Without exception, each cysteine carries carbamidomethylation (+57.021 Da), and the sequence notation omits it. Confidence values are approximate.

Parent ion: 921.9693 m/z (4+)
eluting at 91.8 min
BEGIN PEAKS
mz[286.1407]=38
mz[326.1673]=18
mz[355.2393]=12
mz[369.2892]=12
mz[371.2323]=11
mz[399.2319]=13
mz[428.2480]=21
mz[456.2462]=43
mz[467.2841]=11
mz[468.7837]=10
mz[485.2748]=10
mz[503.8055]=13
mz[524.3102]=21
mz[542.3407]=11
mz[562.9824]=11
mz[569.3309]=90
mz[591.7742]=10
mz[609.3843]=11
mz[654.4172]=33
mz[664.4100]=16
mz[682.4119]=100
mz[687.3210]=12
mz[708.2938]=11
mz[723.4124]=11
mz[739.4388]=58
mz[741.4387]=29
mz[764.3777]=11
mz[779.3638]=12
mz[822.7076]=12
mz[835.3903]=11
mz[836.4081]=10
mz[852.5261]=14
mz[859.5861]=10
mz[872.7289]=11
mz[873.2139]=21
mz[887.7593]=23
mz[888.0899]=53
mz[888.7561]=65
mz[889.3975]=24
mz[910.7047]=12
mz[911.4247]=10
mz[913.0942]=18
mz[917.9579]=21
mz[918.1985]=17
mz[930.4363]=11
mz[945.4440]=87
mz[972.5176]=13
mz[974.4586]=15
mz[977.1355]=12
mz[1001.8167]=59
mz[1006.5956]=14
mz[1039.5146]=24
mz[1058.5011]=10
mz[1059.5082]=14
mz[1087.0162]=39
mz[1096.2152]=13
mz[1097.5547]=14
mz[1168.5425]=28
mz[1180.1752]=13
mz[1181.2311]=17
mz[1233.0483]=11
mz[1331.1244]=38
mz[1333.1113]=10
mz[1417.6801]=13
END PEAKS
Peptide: LGDLGLLGITAPVEYGGLGLHYTEHCIAMEEISR, 0.90
Mods: only the fixed ones | Theoretical neutral mass: 3683.8328 Da | Explained intensity: 52% | Bonds covered: 14 of 33 | Neutral mass: 3683.848 Da | Stretches of unproven order: L1-D3, P12-V13, G17-I27, A28-R34
Peak labels: y7 at 835.3903 | y18 2+ at 1058.5011 | y19 2+ at 1087.0162 | y20 2+ at 1168.5425 | y20 3+ at 779.3638 | y21 2+ at 1233.0483 | y23 2+ at 1331.1244 | y23 3+ at 887.7593 | y24 3+ at 911.4247 | y27 3+ at 1001.8167 | y28 3+ at 1039.5146 | y30 3+ at 1096.2152 | b3 at 286.1407 | b5 at 456.2462 | b6 at 569.3309 | b7 at 682.4119 | b8 at 739.4388 | b9 at 852.5261 | b7-H2O at 664.4100 | b11-H2O at 1006.5956 | a5 at 428.2480 | a7 at 654.4172 | y23 3+ isotope at 888.0899

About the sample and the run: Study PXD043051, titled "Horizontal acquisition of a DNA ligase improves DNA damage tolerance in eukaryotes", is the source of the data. This sample is of Adineta vaga origin. The sample: material: whole animal soluble protein extract. Protease: trypsin. Instrument = timsTOF Pro.